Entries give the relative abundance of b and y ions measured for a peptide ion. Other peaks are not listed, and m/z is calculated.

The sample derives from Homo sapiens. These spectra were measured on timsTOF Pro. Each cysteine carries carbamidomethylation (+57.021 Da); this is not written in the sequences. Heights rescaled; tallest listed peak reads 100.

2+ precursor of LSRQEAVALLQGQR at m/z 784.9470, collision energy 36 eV
357.224 43 b3
485.283 45 b4
614.326 20 b5
784.431 64 b7
785.463 100 y7
884.531 10 y8
955.568 34 y9
1084.611 58 y10
1209.695 46 b11
1212.670 50 y11

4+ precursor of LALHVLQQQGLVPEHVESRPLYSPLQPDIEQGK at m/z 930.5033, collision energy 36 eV
435.271 48 b4
544.814 63 b10^2
601.356 90 b11^2
647.424 33 b6
914.484 100 y16^2
1031.600 15 b9
1161.590 77 y20^2
1210.116 98 y21^2
1298.206 35 b23^2
1300.774 37 b12

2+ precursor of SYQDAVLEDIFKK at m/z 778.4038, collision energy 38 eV
379.161 43 b3
422.276 11 y3
494.188 39 b4
565.225 100 b5
650.387 36 y5
664.294 11 b6
779.430 51 y6
892.514 93 y7
991.582 53 y8
1062.619 54 y9
1134.531 31 b10
1177.646 41 y10
1305.705 15 y11

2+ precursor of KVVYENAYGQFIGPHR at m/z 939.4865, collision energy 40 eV
409.231 100 y3
466.252 42 y4
490.302 49 b4
579.336 68 y5
619.345 42 b5
726.405 24 y6
804.425 54 b7
854.463 19 y7
911.485 29 y8
967.488 30 b8
1024.510 60 b9
1074.548 20 y9
1145.585 23 y10
1152.568 28 b10
1259.628 31 y11
1299.637 21 b11
1388.671 9 y12
1412.721 10 b12
1551.734 56 y13
1650.802 9 y14

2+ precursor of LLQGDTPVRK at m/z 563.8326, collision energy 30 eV
227.175 42 b2
303.214 40 y2
355.234 59 b3
412.255 28 b4
499.335 37 y4
600.383 100 y5
628.330 17 b6
715.410 33 y6
772.431 49 y7
900.490 36 y8
980.552 28 b9
1013.574 17 y9

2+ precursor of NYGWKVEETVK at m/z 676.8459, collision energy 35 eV
246.181 53 y2
278.114 58 b2
335.135 63 b3
347.229 48 y3
476.271 62 y4
521.214 57 b4
605.314 53 y5
704.383 100 y6
748.378 84 b6
832.477 28 y7
877.420 13 b7
1006.463 56 b8
1018.557 28 y8
1075.578 52 y9
1107.510 11 b9
1206.579 11 b10
1238.642 13 y10

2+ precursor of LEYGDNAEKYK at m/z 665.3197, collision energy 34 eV
438.271 54 y3
567.314 18 y4
638.351 34 y5
692.289 37 b6
752.394 14 y6
867.421 100 y7
924.442 31 y8
1087.505 40 y9

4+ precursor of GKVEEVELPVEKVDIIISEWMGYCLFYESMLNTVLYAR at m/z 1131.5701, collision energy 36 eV
246.156 45 y2
409.219 87 y3
522.303 65 y4
621.372 100 y5
722.420 11 y6
730.366 35 y12^2
836.462 60 y7
884.472 32 b8
949.547 61 y8
1050.500 23 y17^2
1054.080 10 b19^2
1080.587 11 y9
1080.594 41 b10
1147.120 22 b20^2
1167.619 70 y10
1212.640 55 b21^2
1273.581 33 y20^2
1296.662 50 y11
1317.097 46 y21^2
1322.683 36 b23^2
1459.725 12 y12